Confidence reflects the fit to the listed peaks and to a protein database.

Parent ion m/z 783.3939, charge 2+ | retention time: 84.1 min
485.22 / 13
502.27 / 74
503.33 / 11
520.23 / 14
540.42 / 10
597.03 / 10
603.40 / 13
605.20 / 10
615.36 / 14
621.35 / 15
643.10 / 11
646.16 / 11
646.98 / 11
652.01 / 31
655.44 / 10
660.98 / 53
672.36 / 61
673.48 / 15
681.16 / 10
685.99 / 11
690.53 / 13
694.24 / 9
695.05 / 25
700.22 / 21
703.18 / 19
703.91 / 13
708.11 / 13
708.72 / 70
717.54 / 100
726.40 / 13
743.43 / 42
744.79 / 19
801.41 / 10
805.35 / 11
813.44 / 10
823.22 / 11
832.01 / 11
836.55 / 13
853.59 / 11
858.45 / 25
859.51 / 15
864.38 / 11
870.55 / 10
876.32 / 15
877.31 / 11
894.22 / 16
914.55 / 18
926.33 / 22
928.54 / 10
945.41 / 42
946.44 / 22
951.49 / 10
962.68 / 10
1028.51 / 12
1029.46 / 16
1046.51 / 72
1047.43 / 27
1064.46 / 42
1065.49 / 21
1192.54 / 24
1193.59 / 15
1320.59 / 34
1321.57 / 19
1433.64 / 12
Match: GFSDLTSDAGLKQLN
ID confidence: near certain, 99%
Modified residues: none; Calculated mass: 1564.7733 Da; Mass error: -0.0 ppm; Bonds covered: 10 of 14; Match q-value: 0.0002; Protein match: Elongation factor 1-beta (tef5, O74173); Protein positions: 2-16; Stretches of unproven order: G1-L5
Annotated peaks:
m/z 485.22: y4-NH3
m/z 502.27: y4
m/z 503.33: y4 13C
m/z 520.23: b5
m/z 615.36: y5
m/z 621.35: b6
m/z 660.98: b13^2
m/z 672.36: y6
m/z 673.48: y6 13C
m/z 717.54: b14^2
m/z 726.40: y7-NH3
m/z 743.43: y7
m/z 805.35: b8-H2O
m/z 823.22: b8
m/z 858.45: y8
m/z 859.51: y8 13C
m/z 876.32: b9-H2O
m/z 894.22: b9
m/z 945.41: y9
m/z 946.44: y9 13C
m/z 951.49: b10
m/z 1028.51: y10-H2O
m/z 1029.46: y10-NH3
m/z 1046.51: y10
m/z 1047.43: y10 13C
m/z 1064.46: b11
m/z 1065.49: b11 13C
m/z 1192.54: b12
m/z 1193.59: b12 13C
m/z 1320.59: b13
m/z 1321.57: b13 13C
m/z 1433.64: b14

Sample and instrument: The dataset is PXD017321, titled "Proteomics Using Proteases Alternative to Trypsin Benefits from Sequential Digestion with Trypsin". The sample originates from Schizosaccharomyces pombe OY26. Recorded for this sample: strain: oy26; material: whole cell lysate; extract: in-gel digest with AspN. Digestion: Asp-N. The fragmentation method was CID, and the measurements were made on LTQ Orbitrap Elite. Expect fragment mass errors of up to 0.5 m/z.